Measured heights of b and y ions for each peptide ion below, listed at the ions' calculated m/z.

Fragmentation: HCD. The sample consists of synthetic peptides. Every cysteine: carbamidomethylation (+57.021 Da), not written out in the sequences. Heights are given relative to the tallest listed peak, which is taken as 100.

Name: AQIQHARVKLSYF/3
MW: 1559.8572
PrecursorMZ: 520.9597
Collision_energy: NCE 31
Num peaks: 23
166.086 23 y1
200.103 47 b2
289.656 22 b5^2
313.187 7 b3
329.150 29 y2
403.225 2 b7^2
416.182 1 y3
456.769 6 y7^2
492.287 7 y8^2
516.807 3 b9^2
560.817 18 y9^2
573.349 6 b10^2
578.305 2 b5
624.846 26 y10^2
657.361 16 y5
681.388 100 y11^2
698.396 13 b12^2
745.417 81 y12^2
756.429 17 y6
904.511 1 b8
912.530 17 y7
983.567 12 y8
1120.626 10 y9

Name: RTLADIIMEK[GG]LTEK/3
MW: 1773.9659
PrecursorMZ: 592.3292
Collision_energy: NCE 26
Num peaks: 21
147.113 14 y1
276.155 14 y2
377.203 13 y3
392.240 14 b7^2
431.237 10 y6^2
457.760 8 b8^2
490.287 14 y4
496.758 37 y7^2
553.300 17 y8^2
557.304 42 b5
643.350 7 b10^2
670.388 100 b6
699.892 7 b11^2
732.425 19 y5
750.416 7 b12^2
783.472 73 b7
814.937 9 b13^2
861.468 43 y6
914.513 13 b8
992.508 76 y7
1105.592 8 y8

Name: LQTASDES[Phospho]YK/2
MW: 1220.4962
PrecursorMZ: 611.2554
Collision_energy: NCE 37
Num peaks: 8
147.113 46 y1
242.150 100 b2
310.176 23 y2
343.198 10 b3
477.174 9 y3
808.276 17 y6
879.313 11 y7
980.361 27 y8

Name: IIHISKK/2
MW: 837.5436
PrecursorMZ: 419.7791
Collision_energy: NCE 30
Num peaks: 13
147.113 26 y1
227.175 15 b2
275.208 6 y2
306.695 100 y5^2
362.240 36 y3
363.237 34 y6^2
364.234 46 b3
475.324 36 y4
477.318 6 b4
564.350 4 b5
612.383 97 y5
692.445 3 b6
725.467 17 y6

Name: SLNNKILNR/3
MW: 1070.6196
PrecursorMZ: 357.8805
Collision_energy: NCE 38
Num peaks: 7
175.119 77 y1
201.123 11 b2
289.162 25 y2
402.246 100 y3
515.330 95 y4
643.425 30 y5
757.468 12 y6

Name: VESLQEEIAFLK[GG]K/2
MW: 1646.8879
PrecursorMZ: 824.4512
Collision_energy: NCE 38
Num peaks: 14
147.113 12 y1
229.118 83 b2
316.150 57 b3
389.251 100 y2
502.335 46 y3
557.293 3 b5
649.403 51 y4
686.336 2 b6
720.440 50 y5
833.524 25 y6
962.567 19 y7
1091.609 30 y8
1219.668 15 y9
1332.752 4 y10

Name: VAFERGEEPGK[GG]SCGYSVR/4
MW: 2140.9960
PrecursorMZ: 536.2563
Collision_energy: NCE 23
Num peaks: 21
171.113 16 b2
175.119 1 y1
361.219 4 y3
408.865 6 y10^3
414.687 1 y7^2
459.719 4 b8^2
508.246 2 b9^2
524.283 2 y4
536.757 36 b10^2
564.267 2 y9^2
581.304 6 y5
608.948 8 y15^3
612.793 27 y10^2
657.971 100 y16^3
660.346 3 b6
677.314 2 y11^2
681.650 53 y17^3
741.335 3 y6
789.389 1 b7
828.367 7 y7
918.432 5 b8

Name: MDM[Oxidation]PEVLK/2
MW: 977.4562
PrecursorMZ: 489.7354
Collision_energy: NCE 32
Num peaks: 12
147.113 27 y1
247.075 35 b2
260.197 27 y2
359.265 19 y3
366.702 9 y6^2
394.110 17 b3
488.308 5 y4
585.361 100 y5
620.205 4 b5
719.274 1 b6
732.396 31 y6
847.423 49 y7

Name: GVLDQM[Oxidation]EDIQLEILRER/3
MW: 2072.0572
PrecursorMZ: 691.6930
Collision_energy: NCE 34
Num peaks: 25
157.097 39 b2
175.119 28 y1
270.181 13 b3
304.162 6 y2
343.719 6 y5^2
385.208 6 b4
408.240 4 y6^2
460.263 2 y3
464.782 8 y7^2
528.812 18 y8^2
573.347 4 y4
585.354 100 y9^2
642.867 48 y10^2
686.431 8 y5
707.388 73 y11^2
780.906 49 y12^2
815.473 4 y6
844.935 29 y13^2
885.459 2 b15^2
902.449 64 y14^2
928.557 4 y7
949.980 2 b16^2
958.991 24 y15^2
1056.616 2 y8
1169.700 2 y9

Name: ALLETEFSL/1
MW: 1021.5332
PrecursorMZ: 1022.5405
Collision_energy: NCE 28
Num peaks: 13
185.128 43 b2
219.134 14 y2
298.213 60 b3
366.202 36 y3
427.255 70 b4
495.245 7 y4
528.303 57 b5
596.293 24 y5
657.345 100 b6
725.335 7 y6
804.414 37 b7
838.419 9 y7
891.446 22 b8

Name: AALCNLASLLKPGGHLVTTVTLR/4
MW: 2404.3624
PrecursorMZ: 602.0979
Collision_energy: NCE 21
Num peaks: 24
143.081 16 b2
256.166 10 b3
416.196 3 b4
501.942 2 b15^3
539.636 7 b16^3
564.677 4 y16^3
572.659 9 b17^3
588.356 11 y17^3
589.367 2 y5
606.342 2 b18^3
625.864 10 y12^2
626.051 7 y18^3
643.323 1 b6
664.065 28 y19^3
689.912 2 y13^2
690.414 9 y6
717.409 100 y20^3
746.454 3 y14^2
752.409 3 b15^2
755.103 82 y21^3
778.782 7 y22^3
789.483 5 y7
846.512 4 y16^2
882.031 3 y17^2

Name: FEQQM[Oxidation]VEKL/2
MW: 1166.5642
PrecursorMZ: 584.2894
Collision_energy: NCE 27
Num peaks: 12
132.102 17 y1
260.197 67 y2
277.118 71 b2
389.239 24 y3
405.177 20 b3
446.234 35 y7^2
680.271 13 b5
763.402 36 y6
779.339 13 b6
891.460 100 y7
908.382 43 b7
1020.503 19 y8

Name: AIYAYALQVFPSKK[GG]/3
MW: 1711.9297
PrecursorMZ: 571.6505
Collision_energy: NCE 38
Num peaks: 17
185.128 18 b2
261.156 15 y1
287.171 9 y4^2
348.192 17 b3
360.706 2 y5^2
389.251 27 y2
419.229 15 b4
476.283 17 y3
573.336 100 y4
582.292 10 b5
653.329 11 b6
720.404 31 y5
766.413 2 b7
819.472 8 y6
947.531 2 y7
1060.615 2 y8
1131.652 1 y9